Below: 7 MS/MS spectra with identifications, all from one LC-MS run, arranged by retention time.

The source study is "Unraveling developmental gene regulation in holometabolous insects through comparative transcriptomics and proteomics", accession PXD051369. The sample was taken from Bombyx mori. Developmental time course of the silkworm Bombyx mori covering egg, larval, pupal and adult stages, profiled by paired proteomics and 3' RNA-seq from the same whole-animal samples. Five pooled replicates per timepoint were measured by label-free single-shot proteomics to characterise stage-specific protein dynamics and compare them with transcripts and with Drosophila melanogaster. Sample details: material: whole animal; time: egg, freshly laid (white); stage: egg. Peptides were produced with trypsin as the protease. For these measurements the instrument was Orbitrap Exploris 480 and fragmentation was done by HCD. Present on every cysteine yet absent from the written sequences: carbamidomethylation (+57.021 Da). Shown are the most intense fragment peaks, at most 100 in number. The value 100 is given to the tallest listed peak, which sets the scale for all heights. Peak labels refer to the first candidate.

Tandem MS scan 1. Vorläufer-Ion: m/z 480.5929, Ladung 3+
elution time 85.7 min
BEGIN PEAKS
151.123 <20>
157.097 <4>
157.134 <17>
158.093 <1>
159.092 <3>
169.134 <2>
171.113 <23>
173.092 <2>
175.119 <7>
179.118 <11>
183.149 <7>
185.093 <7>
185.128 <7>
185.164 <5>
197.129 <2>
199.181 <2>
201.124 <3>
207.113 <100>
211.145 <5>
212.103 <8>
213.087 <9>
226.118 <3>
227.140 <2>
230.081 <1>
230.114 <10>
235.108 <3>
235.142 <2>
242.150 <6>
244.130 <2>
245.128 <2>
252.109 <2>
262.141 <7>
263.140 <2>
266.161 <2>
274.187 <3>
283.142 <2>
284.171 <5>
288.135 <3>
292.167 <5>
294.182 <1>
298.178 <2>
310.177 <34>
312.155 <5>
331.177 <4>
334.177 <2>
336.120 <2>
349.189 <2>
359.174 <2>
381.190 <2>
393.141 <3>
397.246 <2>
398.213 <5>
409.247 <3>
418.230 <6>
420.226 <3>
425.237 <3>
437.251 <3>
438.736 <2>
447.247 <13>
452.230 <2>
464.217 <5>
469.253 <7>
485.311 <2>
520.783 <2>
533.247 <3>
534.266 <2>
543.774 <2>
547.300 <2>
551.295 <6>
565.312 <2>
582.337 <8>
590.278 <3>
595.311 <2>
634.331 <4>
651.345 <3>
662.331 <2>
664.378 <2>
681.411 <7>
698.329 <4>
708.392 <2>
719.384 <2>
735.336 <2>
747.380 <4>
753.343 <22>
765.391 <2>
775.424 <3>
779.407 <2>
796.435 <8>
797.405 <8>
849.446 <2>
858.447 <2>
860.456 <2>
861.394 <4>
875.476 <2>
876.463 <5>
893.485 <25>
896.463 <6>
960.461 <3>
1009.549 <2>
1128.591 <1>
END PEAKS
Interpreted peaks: [(171.113, "b2"), (212.103, "int AAS-H2O"), (230.114, "int AAS"), (242.150, "b3"), (266.161, "y2-H2O"), (284.171, "y2"), (312.155, "int PDV"), (381.190, "y3-NH3"), (398.213, "y3"), (425.237, "int PDVL"), (438.736, "y8-NH3^2"), (447.247, "y8^2"), (452.230, "y4-NH3"), (469.253, "y4"), (520.783, "y9^2"), (565.312, "y5-NH3"), (582.337, "y5"), (664.378, "y6-NH3"), (681.411, "y6"), (779.407, "y7-NH3"), (796.435, "y7"), (858.447, "b9"), (875.476, "y8-H2O"), (876.463, "y8-NH3"), (893.485, "y8")]
Putative peptide: GIAASFPDVLANHK
Match confidence: near certain, 99%

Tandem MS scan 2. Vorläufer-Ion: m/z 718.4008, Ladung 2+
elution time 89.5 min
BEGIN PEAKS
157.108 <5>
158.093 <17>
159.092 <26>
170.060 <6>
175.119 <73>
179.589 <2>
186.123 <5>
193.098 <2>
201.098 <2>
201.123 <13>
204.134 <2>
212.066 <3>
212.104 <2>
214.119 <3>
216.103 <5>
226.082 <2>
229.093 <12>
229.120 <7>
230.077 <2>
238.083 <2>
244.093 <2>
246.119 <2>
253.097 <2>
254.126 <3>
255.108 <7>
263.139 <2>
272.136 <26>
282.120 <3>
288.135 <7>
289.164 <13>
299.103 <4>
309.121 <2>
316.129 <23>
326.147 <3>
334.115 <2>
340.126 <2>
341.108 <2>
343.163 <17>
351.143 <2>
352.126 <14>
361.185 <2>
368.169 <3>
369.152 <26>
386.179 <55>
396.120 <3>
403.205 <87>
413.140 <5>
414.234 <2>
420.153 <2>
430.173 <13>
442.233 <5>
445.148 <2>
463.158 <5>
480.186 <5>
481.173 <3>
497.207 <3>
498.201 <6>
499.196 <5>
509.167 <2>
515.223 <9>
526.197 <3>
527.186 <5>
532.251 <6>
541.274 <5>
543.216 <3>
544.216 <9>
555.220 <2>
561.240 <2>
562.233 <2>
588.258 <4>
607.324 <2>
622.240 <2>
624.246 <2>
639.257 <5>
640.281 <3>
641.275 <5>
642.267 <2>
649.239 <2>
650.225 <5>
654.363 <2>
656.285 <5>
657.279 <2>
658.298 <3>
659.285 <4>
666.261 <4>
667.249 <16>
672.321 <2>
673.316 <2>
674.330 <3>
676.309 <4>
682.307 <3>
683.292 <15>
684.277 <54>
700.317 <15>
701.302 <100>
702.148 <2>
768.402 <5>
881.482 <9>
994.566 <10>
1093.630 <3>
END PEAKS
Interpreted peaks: [(186.123, "y2-H2O"), (201.123, "a2"), (204.134, "y2"), (229.120, "b2"), (343.163, "b3"), (414.234, "a4"), (442.233, "b4"), (541.274, "y5"), (654.363, "y6"), (768.402, "y7"), (881.482, "y8"), (994.566, "y9"), (1093.630, "y10")]
Putative peptide: DLNVILNLHEAGK
Match confidence: very likely, 90%

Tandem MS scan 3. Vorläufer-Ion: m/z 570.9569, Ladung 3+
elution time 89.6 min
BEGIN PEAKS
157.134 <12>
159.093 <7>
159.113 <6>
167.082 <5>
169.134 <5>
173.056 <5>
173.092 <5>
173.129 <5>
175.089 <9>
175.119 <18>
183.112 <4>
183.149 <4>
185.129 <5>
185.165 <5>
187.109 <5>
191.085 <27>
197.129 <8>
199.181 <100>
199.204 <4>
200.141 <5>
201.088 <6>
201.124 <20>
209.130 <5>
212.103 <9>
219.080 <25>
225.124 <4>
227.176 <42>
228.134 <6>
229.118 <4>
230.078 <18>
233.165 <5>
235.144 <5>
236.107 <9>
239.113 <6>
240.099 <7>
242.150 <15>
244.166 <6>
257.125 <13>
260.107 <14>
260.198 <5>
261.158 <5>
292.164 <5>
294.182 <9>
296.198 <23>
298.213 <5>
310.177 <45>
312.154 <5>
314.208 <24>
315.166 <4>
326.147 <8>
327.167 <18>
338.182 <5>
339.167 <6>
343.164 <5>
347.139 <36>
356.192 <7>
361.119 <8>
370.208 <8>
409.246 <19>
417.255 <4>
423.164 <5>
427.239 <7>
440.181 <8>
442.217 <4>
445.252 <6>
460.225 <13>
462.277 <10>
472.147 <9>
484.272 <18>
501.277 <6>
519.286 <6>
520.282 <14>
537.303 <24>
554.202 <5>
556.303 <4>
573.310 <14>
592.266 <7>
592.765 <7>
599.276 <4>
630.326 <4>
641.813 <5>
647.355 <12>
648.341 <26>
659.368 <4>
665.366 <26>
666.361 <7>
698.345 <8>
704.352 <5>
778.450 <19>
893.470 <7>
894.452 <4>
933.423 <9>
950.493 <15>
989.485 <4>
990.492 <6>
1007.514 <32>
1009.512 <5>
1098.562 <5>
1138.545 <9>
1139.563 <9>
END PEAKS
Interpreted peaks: [(173.056, "int GD"), (173.129, "int IS-CO"), (183.112, "int IS-H2O"), (191.085, "int SM-CO"), (199.181, "a2"), (200.141, "int QV-CO"), (201.124, "int IS"), (219.080, "int SM"), (227.176, "b2"), (228.134, "int QV"), (229.118, "int DL"), (230.078, "int GGD"), (242.150, "int LQ"), (257.125, "int QQ"), (260.107, "int MQ"), (292.164, "y2-H2O"), (296.198, "b3-H2O"), (310.177, "y2"), (314.208, "b3"), (343.164, "int GGDL"), (347.139, "int SMQ"), (356.192, "int QQV"), (361.119, "int MGGD"), (370.208, "int LQQ"), (409.246, "y3"), (417.255, "a4"), (427.239, "b4-H2O"), (445.252, "b4"), (460.225, "int ISMQ"), (520.282, "y4-NH3"), (537.303, "y4"), (573.310, "b5"), (648.341, "y5-NH3"), (665.366, "y5"), (704.352, "b6"), (778.450, "y6"), (893.470, "y7"), (933.423, "b9"), (950.493, "y8"), (990.492, "y9-NH3"), (1007.514, "y9"), (1138.545, "y10")]
Putative peptide: IISMQMGGDLQQVYK
Match confidence: near certain, 99%

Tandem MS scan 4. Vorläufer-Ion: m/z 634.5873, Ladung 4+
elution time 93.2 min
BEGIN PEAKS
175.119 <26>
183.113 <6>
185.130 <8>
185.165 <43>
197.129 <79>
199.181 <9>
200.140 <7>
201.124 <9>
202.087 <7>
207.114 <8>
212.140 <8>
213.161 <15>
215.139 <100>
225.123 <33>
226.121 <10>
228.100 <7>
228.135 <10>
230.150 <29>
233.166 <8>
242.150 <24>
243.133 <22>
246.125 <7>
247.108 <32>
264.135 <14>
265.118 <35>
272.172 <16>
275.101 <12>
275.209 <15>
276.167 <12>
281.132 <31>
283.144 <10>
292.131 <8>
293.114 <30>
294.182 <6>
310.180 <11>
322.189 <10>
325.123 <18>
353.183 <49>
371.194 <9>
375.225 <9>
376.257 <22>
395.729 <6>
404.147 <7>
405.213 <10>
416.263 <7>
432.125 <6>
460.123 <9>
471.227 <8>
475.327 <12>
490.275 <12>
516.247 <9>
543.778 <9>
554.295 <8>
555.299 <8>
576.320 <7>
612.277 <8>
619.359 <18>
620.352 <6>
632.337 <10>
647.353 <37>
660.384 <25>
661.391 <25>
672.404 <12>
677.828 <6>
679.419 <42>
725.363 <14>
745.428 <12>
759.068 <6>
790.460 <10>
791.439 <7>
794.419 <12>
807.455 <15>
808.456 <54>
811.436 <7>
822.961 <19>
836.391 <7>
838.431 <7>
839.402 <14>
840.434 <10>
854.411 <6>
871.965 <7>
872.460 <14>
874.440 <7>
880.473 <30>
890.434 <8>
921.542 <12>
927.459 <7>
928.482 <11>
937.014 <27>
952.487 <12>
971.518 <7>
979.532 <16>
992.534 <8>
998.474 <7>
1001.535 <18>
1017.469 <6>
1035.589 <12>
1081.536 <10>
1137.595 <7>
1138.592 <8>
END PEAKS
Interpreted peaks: [(215.139, "a2"), (225.123, "b2-H2O"), (243.133, "b2"), (275.209, "y2"), (353.183, "b3-H2O"), (371.194, "b3"), (376.257, "y3"), (395.729, "y7-H2O^2"), (405.213, "int LQY"), (475.327, "y4"), (516.247, "b4-H2O"), (679.419, "y6"), (791.439, "y7-NH3"), (808.456, "y7"), (822.961, "y14^2"), (871.965, "y15-NH3^2"), (872.460, "y15-NH3^2 M+1"), (880.473, "y15^2"), (921.542, "y8"), (937.014, "y16^2"), (992.534, "y17-H2O^2"), (1001.535, "y17^2"), (1035.589, "y9"), (1138.592, "y19-NH3^2")]
Putative peptide: ELQYEIDDRPQINLEGFVTKK
Match confidence: very likely, 90%

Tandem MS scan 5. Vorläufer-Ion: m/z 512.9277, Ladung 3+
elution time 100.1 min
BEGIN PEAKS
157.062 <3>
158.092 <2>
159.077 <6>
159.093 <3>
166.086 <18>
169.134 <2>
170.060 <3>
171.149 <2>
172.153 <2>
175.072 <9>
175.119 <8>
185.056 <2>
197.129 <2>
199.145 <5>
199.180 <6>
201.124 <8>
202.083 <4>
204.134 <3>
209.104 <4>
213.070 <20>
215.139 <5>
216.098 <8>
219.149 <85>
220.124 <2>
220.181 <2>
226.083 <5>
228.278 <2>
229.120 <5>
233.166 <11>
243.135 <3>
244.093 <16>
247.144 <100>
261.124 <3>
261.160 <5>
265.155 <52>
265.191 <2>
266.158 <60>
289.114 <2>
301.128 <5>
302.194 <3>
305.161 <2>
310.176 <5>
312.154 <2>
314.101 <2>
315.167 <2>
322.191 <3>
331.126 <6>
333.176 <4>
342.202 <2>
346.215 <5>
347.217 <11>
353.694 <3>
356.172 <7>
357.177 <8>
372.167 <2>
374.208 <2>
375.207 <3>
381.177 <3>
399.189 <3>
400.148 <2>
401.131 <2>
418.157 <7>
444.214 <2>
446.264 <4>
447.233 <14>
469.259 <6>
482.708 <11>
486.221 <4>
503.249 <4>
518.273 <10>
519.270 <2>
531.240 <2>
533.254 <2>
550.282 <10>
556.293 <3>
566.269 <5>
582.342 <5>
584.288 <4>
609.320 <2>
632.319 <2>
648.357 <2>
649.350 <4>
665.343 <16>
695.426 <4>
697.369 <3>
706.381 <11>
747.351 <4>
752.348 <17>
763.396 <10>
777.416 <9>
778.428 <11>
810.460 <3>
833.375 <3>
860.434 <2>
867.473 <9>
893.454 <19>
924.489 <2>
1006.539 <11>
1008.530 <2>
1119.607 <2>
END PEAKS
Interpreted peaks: [(157.062, "b2-H2O"), (175.072, "b2"), (261.124, "a3"), (289.114, "b3"), (310.176, "y2"), (333.176, "y5^2"), (400.148, "b4-H2O"), (401.131, "b4-NH3"), (418.157, "b4"), (447.233, "y3"), (503.249, "a5"), (518.273, "y4"), (531.240, "b5"), (665.343, "y5"), (778.428, "y6"), (893.454, "y7"), (1006.539, "y8"), (1119.607, "y9")]
Putative peptide: SSNEIIDIFAHYK
Match confidence: near certain, 99%
Likely co-fragmented peptide: VFAPYLEGK/2 at m/z 512.28, with y2 204.134, b2 247.144, y4 446.264, y6 706.381, y7 777.416, y8 924.489

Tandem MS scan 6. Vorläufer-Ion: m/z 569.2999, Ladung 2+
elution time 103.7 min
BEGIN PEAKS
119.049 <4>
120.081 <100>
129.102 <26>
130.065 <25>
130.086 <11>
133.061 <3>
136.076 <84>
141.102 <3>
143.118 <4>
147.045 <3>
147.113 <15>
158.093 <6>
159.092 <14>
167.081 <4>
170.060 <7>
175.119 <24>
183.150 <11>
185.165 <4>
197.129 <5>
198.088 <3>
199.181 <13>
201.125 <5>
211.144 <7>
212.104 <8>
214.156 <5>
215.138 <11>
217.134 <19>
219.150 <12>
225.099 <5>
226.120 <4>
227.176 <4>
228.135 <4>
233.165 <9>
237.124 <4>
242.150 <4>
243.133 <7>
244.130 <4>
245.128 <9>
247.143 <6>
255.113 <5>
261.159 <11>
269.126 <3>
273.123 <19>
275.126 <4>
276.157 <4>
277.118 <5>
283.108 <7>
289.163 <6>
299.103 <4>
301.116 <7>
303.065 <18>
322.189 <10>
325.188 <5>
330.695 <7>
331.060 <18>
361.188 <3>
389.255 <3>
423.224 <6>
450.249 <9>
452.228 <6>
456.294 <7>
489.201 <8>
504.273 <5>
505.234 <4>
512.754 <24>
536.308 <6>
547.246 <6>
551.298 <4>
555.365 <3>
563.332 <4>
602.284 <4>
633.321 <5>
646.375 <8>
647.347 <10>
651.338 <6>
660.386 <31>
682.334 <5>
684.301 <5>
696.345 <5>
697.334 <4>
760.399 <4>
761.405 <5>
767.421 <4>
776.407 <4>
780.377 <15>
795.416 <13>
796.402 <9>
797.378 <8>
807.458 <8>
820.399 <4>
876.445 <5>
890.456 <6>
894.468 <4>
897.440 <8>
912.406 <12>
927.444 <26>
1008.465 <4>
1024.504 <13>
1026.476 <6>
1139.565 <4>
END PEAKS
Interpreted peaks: [(120.081, "imm. F"), (129.102, "y1-H2O"), (130.086, "y1-NH3"), (147.113, "y1"), (183.150, "a2"), (211.144, "b2"), (276.157, "y2"), (423.224, "y3"), (489.201, "int PFED"), (505.234, "int FEDL"), (512.754, "y8^2"), (536.308, "y4"), (602.284, "b5"), (633.321, "y5-H2O"), (651.338, "y5"), (780.377, "y6"), (927.444, "y7"), (1024.504, "y8")]
Putative peptide: IPFEDLFEK
Match confidence: very likely, 90%

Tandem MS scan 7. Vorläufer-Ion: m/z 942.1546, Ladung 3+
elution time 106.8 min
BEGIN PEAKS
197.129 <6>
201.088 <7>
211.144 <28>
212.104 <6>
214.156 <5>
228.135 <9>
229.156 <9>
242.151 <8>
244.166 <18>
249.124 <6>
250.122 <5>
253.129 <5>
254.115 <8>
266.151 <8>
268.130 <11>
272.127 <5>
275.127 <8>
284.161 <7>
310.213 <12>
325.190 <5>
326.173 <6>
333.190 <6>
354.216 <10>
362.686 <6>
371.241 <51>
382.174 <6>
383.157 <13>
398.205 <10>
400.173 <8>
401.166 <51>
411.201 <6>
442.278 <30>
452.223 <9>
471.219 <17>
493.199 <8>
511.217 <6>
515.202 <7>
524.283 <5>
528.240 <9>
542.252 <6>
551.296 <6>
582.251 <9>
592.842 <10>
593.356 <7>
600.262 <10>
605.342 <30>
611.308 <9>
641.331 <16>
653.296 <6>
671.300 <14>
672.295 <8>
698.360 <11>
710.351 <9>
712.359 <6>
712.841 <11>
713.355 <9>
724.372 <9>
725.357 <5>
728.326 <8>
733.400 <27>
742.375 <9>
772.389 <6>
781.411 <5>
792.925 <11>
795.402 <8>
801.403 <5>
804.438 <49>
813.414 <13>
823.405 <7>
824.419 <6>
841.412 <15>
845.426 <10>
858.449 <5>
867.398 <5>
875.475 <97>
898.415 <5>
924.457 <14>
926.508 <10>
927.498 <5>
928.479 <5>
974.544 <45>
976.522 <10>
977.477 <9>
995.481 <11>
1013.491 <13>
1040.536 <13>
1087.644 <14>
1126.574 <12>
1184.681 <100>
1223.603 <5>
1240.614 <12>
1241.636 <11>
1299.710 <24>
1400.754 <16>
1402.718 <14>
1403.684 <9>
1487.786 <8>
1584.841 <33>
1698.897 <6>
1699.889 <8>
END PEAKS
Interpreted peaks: [(197.129, "int PV"), (201.088, "b2"), (211.144, "int PL"), (212.104, "int NP"), (228.135, "int LN"), (242.151, "int AGL"), (310.213, "int PLV"), (325.190, "int LNP"), (326.173, "int DPL"), (354.216, "y3-NH3"), (371.241, "y3"), (401.166, "int PSTD"), (442.278, "y4"), (471.219, "int PSSGAA"), (511.217, "b6-H2O"), (582.251, "b7-H2O"), (592.842, "y11^2"), (600.262, "b7"), (605.342, "y5"), (611.308, "int PSTDPL"), (653.296, "b8-H2O"), (671.300, "b8"), (728.326, "b9"), (733.400, "y6"), (792.925, "y15^2"), (804.438, "y7"), (813.414, "a10"), (841.412, "b10"), (858.449, "y8-NH3"), (875.475, "y8"), (974.544, "y9"), (995.481, "b12-H2O"), (1013.491, "b12"), (1126.574, "b13"), (1184.681, "y11"), (1223.603, "b14-NH3"), (1240.614, "b14"), (1299.710, "y12"), (1400.754, "y13"), (1487.786, "y14"), (1584.841, "y15"), (1698.897, "y16"), (1699.889, "y16 M+1")]
Putative peptide: EAPSSGAAGLTALNPSTDPLVAAQYAPVR
Match confidence: near certain, 99%